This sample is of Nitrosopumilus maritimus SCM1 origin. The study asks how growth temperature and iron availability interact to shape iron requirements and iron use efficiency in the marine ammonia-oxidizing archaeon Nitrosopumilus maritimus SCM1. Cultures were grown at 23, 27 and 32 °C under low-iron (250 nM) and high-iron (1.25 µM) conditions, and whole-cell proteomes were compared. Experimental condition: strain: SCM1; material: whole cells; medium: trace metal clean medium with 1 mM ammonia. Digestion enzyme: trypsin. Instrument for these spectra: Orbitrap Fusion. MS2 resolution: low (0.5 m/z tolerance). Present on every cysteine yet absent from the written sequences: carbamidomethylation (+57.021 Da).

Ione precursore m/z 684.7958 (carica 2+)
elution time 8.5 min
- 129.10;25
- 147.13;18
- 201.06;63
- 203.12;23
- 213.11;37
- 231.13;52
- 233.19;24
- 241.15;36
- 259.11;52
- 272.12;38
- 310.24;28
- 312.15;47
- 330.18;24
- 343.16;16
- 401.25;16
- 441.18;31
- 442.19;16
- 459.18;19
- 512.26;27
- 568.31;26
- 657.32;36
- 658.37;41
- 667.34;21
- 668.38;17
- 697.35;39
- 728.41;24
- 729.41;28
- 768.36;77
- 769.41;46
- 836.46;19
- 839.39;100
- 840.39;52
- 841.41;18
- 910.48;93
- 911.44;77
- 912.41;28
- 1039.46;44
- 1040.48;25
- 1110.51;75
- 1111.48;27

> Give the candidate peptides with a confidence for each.
EEAEAAAEEEYK
Confidence: 0.99

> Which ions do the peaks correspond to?
147.13 y1, 310.24 y2, 568.31 y4, 697.35 y5, 768.36 y6, 839.39 y7, 910.48 y8, 1039.46 y9, 1110.51 y10, 259.11 b2, 330.18 b3, 459.18 b4, 129.10 y1-H2O, 241.15 b2-H2O, 312.15 b3-H2O, 441.18 b4-H2O, 512.26 b5-H2O, 231.13 a2, 769.41 y6 isotope, 840.39 y7 isotope, 1040.48 y9 isotope, 1111.48 y10 isotope

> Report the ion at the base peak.
Ion: y7. m/z: 839.39. Corresponds to the last 7 residues (AAEEEYK), charge 1+.